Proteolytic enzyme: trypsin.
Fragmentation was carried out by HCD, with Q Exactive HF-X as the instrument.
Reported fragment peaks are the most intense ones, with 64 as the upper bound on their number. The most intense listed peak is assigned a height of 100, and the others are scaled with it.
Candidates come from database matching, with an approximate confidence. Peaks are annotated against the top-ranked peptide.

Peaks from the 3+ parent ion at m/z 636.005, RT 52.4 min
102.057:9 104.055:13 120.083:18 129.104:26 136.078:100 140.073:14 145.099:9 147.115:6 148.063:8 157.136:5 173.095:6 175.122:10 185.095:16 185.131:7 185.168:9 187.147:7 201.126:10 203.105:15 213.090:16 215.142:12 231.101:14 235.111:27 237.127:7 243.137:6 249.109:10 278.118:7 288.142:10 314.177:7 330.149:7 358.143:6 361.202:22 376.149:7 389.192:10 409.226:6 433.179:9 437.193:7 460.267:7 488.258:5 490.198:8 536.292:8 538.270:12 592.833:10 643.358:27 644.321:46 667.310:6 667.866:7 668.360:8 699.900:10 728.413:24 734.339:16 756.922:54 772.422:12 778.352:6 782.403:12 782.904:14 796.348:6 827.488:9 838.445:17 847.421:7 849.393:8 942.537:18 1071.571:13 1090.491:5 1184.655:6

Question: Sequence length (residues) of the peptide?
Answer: 17 amino acid residues.

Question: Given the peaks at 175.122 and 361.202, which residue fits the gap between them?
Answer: Delta = 186.080; match: tryptophan (W) (residue mass 186.079).

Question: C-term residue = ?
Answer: R (arginine).

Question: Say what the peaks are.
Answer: 175.122 = y1, 361.202 = y2, 644.321 = y5, 772.422 = y6, 942.537 = y8, 1071.571 = y9, 536.292 = y9^2, 1184.655 = y10, 592.833 = y10^2, 643.358 = y11^2, 699.900 = y12^2, 728.413 = y13^2, 756.922 = y14^2, 231.101 = b2, 213.090 = b2-H2O, 433.179 = b4-H2O, 490.198 = b5-H2O, 102.057 = a1, 203.105 = a2, 187.147 = internal-LT-CO, 215.142 = internal-LT, 243.137 = internal-LE, 278.118 = internal-YGG, 136.078 = immonium Y

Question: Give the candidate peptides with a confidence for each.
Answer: ETYGGLTLEGLKPGEWR
Match confidence: firm

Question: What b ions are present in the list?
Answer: b2.